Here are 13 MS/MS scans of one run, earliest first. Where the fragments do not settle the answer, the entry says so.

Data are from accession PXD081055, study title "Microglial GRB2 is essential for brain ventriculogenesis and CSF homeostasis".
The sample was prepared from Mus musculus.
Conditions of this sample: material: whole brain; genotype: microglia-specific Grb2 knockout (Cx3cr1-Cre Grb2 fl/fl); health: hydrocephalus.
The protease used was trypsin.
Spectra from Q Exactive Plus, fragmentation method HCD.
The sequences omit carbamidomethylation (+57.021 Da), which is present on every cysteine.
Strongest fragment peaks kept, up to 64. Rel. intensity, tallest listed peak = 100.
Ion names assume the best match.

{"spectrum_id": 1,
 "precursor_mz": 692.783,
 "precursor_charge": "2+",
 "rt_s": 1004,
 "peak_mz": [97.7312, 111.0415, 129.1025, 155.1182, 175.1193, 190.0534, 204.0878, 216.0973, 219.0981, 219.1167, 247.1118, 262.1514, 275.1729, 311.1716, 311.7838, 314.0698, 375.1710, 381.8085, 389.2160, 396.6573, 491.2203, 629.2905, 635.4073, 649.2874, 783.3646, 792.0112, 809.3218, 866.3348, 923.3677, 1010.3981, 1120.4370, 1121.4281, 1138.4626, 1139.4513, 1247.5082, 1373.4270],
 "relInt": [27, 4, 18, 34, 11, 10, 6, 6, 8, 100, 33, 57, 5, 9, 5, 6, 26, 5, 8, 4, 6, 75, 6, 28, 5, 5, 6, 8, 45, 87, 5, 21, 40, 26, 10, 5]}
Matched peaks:
ion	m/z
y1 +R	175.1193
y2 +S	262.1514
y4 +ND	491.2203
y6 +SA	649.2874
y7 +C	809.3218
y8 +G	866.3348
y9 +G	923.3677
y10 +S	1010.3981
y11 +Q	1138.4626
b2 +M(+15.99)V	247.1118
b3 +Q	375.1710
y11-H2O	1120.4370
y11-NH3	1121.4281
b3-CH4SO	311.1716
a2	219.1167
int QS	216.0973
Match: M(+15.99)VQSGGCSANDSR - very strong

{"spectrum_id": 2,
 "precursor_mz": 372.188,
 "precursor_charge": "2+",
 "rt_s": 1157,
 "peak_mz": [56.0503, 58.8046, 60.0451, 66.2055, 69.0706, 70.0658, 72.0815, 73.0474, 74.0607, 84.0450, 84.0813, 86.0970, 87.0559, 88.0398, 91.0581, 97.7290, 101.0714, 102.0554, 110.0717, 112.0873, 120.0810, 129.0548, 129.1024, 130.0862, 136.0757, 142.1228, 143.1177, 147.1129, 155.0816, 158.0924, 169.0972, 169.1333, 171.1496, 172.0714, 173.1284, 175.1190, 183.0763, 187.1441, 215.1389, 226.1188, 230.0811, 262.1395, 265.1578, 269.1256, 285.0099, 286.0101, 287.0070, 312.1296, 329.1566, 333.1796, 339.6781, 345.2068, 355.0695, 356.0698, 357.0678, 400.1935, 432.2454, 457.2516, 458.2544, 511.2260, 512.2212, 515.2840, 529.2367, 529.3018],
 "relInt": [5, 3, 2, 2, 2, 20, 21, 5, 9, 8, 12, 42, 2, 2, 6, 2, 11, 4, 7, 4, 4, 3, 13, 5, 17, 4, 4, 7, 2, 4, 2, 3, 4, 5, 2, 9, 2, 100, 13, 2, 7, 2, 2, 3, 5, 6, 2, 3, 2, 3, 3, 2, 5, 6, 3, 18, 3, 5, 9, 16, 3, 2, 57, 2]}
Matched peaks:
ion	m/z
y1 +K	147.1129
y2 +D	262.1395
y1-H2O	129.1024
y1-NH3	130.0862
a1	74.0607
imm(S)	60.0451
imm(V)	72.0815
imm(K-NH3)	84.0813
imm(D)	88.0398
imm(H)	110.0717
Match: TSGHVDK - moderate

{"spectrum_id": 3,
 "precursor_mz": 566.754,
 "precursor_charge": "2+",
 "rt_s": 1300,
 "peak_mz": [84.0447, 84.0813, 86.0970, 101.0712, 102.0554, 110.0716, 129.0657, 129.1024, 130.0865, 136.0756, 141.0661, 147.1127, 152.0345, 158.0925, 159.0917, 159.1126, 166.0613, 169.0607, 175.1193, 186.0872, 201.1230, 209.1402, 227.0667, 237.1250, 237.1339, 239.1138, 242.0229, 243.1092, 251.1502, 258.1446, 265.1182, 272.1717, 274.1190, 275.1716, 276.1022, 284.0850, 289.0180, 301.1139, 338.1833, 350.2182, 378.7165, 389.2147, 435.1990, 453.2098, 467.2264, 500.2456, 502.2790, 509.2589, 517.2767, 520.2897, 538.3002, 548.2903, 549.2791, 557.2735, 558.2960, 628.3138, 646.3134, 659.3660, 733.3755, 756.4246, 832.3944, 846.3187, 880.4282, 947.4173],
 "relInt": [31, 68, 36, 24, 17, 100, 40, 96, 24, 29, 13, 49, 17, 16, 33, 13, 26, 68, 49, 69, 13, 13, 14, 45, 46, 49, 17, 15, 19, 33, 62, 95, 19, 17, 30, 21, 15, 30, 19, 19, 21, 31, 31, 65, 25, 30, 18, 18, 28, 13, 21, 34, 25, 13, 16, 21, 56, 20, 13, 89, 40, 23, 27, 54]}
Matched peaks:
ion	m/z
y1 +K	147.1127
y2 +Q	275.1716
y3 +N	389.2147
y4 +Q	517.2767
y5 +E	646.3134
y6 +W	832.3944
y7 +D	947.4173
b2 +GQ	186.0872
b3 +D	301.1139
y1-H2O	129.1024
y1-NH3	130.0865
y2-NH3	258.1446
y4-NH3	500.2456
b2-NH3	169.0607
b3-NH3	284.0850
a2	158.0925
imm(E-H2O)	84.0447
imm(K-NH3)	84.0813
imm(Q)	101.0712
imm(E)	102.0554
imm(W)	159.0917
Match: GQDWEQNQK - very strong

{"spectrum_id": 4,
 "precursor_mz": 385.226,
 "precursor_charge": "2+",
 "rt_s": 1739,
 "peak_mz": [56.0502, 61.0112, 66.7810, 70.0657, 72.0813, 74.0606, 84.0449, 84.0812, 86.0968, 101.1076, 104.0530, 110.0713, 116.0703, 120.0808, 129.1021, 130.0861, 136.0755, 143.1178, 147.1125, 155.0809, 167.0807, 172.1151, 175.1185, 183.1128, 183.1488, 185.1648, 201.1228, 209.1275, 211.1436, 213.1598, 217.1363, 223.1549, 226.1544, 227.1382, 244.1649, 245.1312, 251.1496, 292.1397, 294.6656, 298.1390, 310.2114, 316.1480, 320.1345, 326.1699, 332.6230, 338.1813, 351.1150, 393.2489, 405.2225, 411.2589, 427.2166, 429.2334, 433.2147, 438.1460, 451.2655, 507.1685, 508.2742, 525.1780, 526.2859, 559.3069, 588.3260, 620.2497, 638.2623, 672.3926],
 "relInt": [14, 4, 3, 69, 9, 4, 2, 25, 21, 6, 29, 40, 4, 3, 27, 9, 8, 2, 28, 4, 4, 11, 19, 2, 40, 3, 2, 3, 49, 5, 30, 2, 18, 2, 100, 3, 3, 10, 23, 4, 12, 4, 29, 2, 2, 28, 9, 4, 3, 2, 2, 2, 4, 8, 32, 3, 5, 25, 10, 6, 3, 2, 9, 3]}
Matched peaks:
ion	m/z
y1 +K	147.1125
y2 +P	244.1649
y5 +VTD	559.3069
y6 +L	672.3926
b2 +PL	211.1436
b3 +V	310.2114
b4 +T	411.2589
b5 +D	526.2859
y1-H2O	129.1021
y1-NH3	130.0861
y2-H2O	226.1544
y2-NH3	227.1382
b4-H2O	393.2489
b5-H2O	508.2742
a2	183.1488
int VT-H2O	183.1128
int LV-CO	185.1648
int VT	201.1228
int LV	213.1598
int VTD-H2O	298.1390
int VTD	316.1480
int LVTD	429.2334
imm(P)	70.0657
imm(V)	72.0813
imm(T)	74.0606
imm(K-NH3)	84.0812
imm(L/I)	86.0968
imm(K)	101.1076
Match: PLVTDPK - strong

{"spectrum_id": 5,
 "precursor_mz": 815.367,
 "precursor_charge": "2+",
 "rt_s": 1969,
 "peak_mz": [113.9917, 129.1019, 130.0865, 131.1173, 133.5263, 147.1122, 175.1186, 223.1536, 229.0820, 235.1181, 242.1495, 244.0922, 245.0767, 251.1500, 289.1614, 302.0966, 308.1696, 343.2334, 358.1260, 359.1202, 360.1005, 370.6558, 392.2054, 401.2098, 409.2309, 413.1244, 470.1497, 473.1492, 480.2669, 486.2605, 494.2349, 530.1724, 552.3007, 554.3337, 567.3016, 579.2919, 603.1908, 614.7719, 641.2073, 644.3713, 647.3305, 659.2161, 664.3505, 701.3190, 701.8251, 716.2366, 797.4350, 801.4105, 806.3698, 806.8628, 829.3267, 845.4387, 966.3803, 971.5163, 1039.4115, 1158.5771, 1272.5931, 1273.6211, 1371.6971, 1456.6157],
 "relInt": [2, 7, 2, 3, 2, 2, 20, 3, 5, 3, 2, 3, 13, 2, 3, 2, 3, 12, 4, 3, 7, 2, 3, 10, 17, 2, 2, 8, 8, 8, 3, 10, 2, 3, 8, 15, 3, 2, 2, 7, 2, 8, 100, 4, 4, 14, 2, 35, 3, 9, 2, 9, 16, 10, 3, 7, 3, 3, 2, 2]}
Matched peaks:
ion	m/z
y1 +R	175.1186
y3 +PH	409.2309
y4 +A	480.2669
y5 +S	567.3016
y6 +P	664.3505
y7 +H	801.4105
y7++	401.2098
y9 +GI	971.5163
y9++	486.2605
y11++ +GE	579.2919
y12 +D	1272.5931
b2 +(+42.01)-AD	229.0820
b3 +E	358.1260
b4 +D	473.1492
b5 +G	530.1724
b6 +E	659.2161
b7 +G	716.2366
b8 +I	829.3267
b9 +H	966.3803
y3-NH3	392.2054
y6-NH3	647.3305
b6-H2O	641.2073
precursor-H2O++	806.3698
int IH-CO	223.1536
int HP	235.1181
int GEG	244.0922
int DE	245.0767
int IH	251.1500
int EDG	302.0966
int GIH	308.1696
int DGEG	359.1202
int DED	360.1005
Match: (+42.01)-ADEDGEGIHPSAPHR - very strong

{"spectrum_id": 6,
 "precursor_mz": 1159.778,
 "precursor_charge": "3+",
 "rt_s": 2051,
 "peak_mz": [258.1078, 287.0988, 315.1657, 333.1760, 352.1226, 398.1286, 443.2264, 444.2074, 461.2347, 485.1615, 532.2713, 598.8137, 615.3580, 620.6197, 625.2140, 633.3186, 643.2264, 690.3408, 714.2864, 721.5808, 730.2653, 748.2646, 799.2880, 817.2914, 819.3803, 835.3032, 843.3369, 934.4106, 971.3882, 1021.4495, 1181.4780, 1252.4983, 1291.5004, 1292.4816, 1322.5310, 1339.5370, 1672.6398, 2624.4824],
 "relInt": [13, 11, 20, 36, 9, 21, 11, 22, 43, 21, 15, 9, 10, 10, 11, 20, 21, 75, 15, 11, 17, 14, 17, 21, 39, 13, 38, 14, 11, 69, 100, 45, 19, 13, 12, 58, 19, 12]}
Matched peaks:
ion	m/z
y3 +EGK	333.1760
y4 +Q	461.2347
y5 +A	532.2713
y6 +T	633.3186
y7 +G	690.3408
y8 +E	819.3803
y9 +D	934.4106
y10 +S	1021.4495
y11 +C	1181.4780
y12 +A	1252.4983
y13 +S	1339.5370
y16 +GEM(+15.99)	1672.6398
b9	748.2646
b10 +S	835.3032
b14	1291.5004
y3-H2O	315.1657
y4-H2O	443.2264
y4-NH3	444.2074
b5-H2O	398.1286
b6-H2O	485.1615
b8-H2O	643.2264
b9-H2O	730.2653
b10-H2O	817.2914
int EQ	258.1078
int GGGD	287.0988
Match: EGGGDSSASSPTEEEQEQGEM(+15.99)SACSDEGTAQEGK - strong

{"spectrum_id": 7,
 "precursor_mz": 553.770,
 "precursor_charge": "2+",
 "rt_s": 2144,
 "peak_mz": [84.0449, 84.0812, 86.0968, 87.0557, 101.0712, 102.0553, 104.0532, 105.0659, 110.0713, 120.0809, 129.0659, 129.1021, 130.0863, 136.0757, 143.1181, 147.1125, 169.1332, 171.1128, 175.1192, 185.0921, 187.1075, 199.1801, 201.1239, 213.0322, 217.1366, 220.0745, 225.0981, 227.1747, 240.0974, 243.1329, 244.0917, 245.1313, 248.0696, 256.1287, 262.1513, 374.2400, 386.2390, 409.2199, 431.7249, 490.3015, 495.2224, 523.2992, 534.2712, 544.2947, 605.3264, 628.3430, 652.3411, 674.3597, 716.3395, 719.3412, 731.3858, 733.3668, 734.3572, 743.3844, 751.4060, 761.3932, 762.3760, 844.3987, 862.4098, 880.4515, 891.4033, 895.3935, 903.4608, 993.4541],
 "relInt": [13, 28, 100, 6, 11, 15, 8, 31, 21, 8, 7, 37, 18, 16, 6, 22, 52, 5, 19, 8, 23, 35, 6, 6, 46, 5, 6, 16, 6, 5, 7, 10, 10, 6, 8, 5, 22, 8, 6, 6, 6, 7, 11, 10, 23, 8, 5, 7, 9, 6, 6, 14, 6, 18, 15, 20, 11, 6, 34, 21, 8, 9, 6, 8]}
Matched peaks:
ion	m/z
y1 +K	147.1125
y3 +NI	374.2400
y4 +C	534.2712
y6 +QA	733.3668
y7 +E	862.4098
y8 +M	993.4541
b2 +LM	245.1313
y1-H2O	129.1021
y1-NH3	130.0863
y6-NH3	716.3395
y7-H2O	844.3987
a2	217.1366
imm(E-H2O)	84.0449
imm(K-NH3)	84.0812
imm(L/I)	86.0968
imm(N)	87.0557
imm(Q)	101.0712
imm(E)	102.0553
imm(M)	104.0532
Match: LMEQACNIK - very strong

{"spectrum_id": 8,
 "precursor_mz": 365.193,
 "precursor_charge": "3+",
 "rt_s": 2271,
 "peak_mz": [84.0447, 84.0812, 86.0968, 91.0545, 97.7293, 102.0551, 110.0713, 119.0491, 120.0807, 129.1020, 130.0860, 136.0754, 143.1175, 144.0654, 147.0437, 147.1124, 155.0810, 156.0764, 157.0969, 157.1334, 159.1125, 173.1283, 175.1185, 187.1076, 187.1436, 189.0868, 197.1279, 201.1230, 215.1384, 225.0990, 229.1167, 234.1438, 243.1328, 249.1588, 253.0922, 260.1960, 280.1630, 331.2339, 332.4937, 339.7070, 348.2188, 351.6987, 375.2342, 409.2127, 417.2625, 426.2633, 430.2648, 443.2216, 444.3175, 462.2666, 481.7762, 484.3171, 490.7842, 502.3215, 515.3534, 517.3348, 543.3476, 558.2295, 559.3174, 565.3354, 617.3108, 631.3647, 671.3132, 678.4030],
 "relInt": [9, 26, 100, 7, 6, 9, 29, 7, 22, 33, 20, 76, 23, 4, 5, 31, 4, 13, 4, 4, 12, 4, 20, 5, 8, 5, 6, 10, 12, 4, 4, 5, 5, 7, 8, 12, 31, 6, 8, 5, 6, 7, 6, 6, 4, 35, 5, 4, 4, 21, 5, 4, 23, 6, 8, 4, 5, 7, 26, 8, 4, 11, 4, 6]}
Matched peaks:
ion	m/z
y1 +K	147.1124
y2 +I	260.1960
y3 +A	331.2339
y5 +YA	565.3354
y6++ +H	351.6987
y7++ +D	409.2127
y1-H2O	129.1020
y1-NH3	130.0860
a2	249.1588
imm(K-NH3)	84.0812
imm(L/I)	86.0968
imm(H)	110.0713
imm(Y)	136.0754
Match: YIDHYAAIK - very strong

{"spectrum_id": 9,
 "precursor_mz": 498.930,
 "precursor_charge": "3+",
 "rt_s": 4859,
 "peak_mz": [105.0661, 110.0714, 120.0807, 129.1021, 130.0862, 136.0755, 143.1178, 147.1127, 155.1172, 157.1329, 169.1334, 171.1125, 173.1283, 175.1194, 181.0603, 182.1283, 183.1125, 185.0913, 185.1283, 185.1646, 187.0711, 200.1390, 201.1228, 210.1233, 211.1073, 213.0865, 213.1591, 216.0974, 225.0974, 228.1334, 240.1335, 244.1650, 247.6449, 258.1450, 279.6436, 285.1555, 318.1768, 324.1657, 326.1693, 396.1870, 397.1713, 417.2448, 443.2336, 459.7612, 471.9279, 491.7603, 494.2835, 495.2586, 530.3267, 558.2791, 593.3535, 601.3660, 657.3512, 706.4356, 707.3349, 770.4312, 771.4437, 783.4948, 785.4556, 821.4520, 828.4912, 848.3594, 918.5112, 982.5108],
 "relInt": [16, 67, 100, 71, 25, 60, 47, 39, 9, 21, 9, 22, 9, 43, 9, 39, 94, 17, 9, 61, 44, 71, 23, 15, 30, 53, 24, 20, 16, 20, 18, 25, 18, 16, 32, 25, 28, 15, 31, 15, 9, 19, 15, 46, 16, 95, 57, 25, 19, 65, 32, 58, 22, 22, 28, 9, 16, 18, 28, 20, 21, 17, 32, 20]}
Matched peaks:
ion	m/z
y1 +R	175.1194
y4 +HVM(+15.99)	558.2791
y4++	279.6436
y5 +V	657.3512
y6 +L	770.4312
y7++ +D	443.2336
y8 +P	982.5108
y8++	491.7603
b2 +QV	228.1334
y4-CH4SO	494.2835
y4-CH4SO++	247.6449
y5-CH4SO	593.3535
y6-CH4SO	706.4356
y8-CH4SO	918.5112
y8-CH4SO++	459.7612
b2-H2O	210.1233
b2-NH3	211.1073
b4-H2O	396.1870
b4-NH3	397.1713
b5-H2O	495.2586
b7-H2O	707.3349
a2	200.1390
int PDL	326.1693
imm(H)	110.0714
Match: QVEGVPDLVHVM(+15.99)R - very strong

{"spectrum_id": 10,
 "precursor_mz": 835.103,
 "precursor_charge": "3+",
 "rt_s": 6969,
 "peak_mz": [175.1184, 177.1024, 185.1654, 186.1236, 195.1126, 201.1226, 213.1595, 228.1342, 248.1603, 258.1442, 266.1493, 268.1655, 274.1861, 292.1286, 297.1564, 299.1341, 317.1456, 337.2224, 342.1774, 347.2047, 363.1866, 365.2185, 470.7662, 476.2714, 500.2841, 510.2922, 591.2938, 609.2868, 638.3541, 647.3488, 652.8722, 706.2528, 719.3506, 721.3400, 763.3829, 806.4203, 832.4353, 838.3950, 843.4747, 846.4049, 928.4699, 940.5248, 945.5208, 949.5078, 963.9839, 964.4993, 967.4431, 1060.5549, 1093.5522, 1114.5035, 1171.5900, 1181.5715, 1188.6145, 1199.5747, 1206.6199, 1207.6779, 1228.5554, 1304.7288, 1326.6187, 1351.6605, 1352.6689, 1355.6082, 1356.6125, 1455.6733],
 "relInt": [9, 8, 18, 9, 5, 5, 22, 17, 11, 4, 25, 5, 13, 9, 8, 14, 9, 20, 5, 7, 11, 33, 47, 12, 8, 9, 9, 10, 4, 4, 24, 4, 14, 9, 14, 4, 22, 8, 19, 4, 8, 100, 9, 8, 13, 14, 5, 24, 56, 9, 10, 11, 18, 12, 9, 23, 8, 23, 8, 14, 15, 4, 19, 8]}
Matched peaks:
ion	m/z
y1 +R	175.1184
y2 +V	274.1861
y4 +PE	500.2841
y5 +F	647.3488
y7 +PV	843.4747
y8 +P	940.5248
y8++	470.7662
y11 +PAV	1207.6779
y12 +P	1304.7288
y12++	652.8722
b3 +SVA	258.1442
b13	1199.5747
b13-H2O	1181.5715
int APP	266.1493
int PAV	268.1655
int PQA	297.1564
int QAAA	342.1774
int PPAV	365.2185
Match: SVATGPM(+15.99)TPQAAAPPAVPPVFPEVR - strong

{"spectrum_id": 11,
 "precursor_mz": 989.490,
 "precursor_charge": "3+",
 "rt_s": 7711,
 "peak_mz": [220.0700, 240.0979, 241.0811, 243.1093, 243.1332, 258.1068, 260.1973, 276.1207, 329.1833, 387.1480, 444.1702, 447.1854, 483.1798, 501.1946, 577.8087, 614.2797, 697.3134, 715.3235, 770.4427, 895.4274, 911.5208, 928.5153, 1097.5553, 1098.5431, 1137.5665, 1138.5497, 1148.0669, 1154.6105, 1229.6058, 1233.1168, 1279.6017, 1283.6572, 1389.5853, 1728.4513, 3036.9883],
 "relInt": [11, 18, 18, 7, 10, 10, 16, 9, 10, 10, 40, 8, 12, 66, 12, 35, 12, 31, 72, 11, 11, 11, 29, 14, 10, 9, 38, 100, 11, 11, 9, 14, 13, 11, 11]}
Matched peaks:
ion	m/z
y2 +LK	260.1973
y7	770.4427
y9 +SA	928.5153
y11 +PE	1154.6105
y11++	577.8087
y12 +E	1283.6572
b3 +(+42.01)-SEQ	387.1480
b4 +G	444.1702
b5 +G	501.1946
b6 +L	614.2797
b7 +T	715.3235
b2-H2O	241.0811
b5-H2O	483.1798
b7-H2O	697.3134
b9-H2O	895.4274
int EQ-H2O	240.0979
int QGG	243.1093
int LE	243.1332
int EQ	258.1068
int GGLT	329.1833
Match: (+42.01)-SEQGGLTPTILEEGQTEPESAPENGILK - strong

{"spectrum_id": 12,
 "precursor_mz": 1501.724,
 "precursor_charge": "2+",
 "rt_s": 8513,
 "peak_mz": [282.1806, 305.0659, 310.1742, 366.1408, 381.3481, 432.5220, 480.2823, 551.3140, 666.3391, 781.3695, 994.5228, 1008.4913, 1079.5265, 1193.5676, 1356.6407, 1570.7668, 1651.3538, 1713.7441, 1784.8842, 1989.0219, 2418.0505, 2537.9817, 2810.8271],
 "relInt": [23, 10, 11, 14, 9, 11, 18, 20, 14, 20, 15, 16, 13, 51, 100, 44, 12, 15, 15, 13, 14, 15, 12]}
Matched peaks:
ion	m/z
y2 +YK	310.1742
y4 +GI	480.2823
y5 +A	551.3140
y6 +D	666.3391
y7 +D	781.3695
y9 +NI	1008.4913
y10 +A	1079.5265
y11 +N	1193.5676
y12 +Y	1356.6407
y14 +TI	1570.7668
y16 +TL	1784.8842
y22	2418.0505
b3-H2O	282.1806
Match: ISVVWNDDDSSTLTIYNANIDDAGIYK - strong

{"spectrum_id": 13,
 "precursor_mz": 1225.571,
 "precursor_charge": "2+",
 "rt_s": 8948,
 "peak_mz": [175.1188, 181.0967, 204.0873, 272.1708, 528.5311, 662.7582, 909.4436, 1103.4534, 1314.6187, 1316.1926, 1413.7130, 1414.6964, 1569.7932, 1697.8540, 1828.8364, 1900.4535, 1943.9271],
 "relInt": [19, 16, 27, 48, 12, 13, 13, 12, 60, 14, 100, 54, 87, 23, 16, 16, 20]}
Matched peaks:
ion	m/z
y1 +R	175.1188
y7	909.4436
y11	1413.7130
y13 +GV	1569.7932
y14 +Q	1697.8540
Match: YQDTNMQGVVYELNSYIEQR - strong